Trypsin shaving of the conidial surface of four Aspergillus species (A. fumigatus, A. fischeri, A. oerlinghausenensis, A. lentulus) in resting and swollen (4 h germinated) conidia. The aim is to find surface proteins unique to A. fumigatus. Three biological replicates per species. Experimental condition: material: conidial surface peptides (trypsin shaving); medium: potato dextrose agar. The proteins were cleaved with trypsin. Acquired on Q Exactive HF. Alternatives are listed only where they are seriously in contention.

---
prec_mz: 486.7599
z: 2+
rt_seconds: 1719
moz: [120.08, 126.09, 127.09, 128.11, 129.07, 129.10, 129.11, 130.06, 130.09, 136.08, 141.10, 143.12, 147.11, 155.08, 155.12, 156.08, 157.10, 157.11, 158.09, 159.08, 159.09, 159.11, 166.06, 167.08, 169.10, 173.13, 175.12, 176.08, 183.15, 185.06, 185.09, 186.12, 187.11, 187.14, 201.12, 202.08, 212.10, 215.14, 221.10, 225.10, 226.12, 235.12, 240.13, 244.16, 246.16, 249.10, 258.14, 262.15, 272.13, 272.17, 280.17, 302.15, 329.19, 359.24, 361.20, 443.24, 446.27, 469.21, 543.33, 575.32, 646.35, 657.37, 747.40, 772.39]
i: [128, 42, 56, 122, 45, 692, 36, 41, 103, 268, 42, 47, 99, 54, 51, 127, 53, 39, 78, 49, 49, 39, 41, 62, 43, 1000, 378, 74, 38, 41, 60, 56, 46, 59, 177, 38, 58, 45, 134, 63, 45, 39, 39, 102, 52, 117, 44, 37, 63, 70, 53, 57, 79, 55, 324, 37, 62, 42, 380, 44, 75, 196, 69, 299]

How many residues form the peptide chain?
Residues: 9.

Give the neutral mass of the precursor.
The calculation (m/z − 1.00728) × 2 returns 971.505 Da.

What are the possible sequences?
SIDNPSIAR
Conf.: 0.99

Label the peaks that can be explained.
129.11 immonium R
157.10 int(PS-CO)
157.11 y1-H2O
158.09 y1-NH3
167.08 int(PS-H2O)
173.13 a2
175.12 y1
185.09 int(PS)
201.12 b2
212.10 int(NP)
246.16 y2
272.17 y5(2+)
329.19 y6(2+)
359.24 y3
443.24 y8(2+)
446.27 y4
543.33 y5
657.37 y6
772.39 y7